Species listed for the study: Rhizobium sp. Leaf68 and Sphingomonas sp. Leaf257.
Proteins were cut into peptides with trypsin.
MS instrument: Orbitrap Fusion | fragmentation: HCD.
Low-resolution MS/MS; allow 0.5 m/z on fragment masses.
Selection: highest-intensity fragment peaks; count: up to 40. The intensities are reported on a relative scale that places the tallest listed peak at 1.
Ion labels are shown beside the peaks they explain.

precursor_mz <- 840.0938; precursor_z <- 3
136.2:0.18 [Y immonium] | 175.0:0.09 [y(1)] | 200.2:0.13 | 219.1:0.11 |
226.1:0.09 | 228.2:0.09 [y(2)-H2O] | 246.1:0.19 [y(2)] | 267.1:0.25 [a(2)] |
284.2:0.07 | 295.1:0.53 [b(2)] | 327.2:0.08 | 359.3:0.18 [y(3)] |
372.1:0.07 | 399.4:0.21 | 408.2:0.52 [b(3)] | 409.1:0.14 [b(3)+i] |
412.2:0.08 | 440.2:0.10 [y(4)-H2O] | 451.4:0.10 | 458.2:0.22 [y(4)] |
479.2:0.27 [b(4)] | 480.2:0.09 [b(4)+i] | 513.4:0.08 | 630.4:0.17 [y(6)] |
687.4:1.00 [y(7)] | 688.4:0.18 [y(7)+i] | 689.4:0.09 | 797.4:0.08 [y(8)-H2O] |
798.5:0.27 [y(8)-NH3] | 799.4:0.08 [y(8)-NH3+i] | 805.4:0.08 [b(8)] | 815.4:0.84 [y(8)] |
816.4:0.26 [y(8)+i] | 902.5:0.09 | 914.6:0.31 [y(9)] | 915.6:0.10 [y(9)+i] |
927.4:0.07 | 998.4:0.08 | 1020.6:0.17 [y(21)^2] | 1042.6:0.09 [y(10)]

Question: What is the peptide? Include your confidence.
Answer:
- YMLAPGATLSVEDGAQVQGGDVLAR, 99%

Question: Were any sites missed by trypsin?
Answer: None were missed.